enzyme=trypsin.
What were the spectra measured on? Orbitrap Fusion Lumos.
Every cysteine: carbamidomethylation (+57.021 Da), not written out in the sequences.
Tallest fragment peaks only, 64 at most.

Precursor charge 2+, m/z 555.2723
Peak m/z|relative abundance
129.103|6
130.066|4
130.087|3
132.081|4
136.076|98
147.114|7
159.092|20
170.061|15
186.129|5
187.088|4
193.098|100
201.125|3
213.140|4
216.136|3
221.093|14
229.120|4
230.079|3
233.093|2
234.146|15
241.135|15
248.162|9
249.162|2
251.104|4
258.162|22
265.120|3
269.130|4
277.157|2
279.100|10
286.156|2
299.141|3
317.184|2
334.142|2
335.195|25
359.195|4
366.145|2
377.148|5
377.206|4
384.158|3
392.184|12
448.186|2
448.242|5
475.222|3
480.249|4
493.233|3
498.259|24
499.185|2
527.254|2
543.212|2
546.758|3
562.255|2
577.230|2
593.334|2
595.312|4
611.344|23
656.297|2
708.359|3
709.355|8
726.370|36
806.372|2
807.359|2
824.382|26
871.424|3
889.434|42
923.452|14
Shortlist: no confident match